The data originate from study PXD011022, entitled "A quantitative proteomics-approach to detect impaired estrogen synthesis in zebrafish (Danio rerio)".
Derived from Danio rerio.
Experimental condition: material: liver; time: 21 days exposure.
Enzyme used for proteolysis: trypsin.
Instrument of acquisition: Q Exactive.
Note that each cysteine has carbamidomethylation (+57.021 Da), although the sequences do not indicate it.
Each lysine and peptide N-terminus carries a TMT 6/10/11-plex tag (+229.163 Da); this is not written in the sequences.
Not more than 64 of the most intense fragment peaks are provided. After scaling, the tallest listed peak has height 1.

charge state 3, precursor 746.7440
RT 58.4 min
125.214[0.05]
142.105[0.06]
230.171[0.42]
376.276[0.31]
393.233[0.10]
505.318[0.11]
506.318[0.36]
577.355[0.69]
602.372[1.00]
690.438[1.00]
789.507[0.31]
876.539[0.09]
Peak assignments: 376.276 y1+, 505.318 y2+, 602.372 y3+, 393.233 b1+, 506.318 b2+, 577.355 b3+, 690.438 b4+, 789.507 b5+, 876.539 b6+, 230.171 whole tag
ID: YIAIVSTTVETNDPEK
P(correct): 99%
Modified residues: only the fixed ones; Chemical formula: C94[13C]8H166N20[15N]2O33; Theoretical neutral mass: 2237.2197 Da; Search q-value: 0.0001; Protein: Rab GDP dissociation inhibitor (gdi2, Q7ZVL9); Protein's organism: Danio rerio; Measured neutral mass: 2237.210 Da; Order not fixed by the main ion series: T7-D13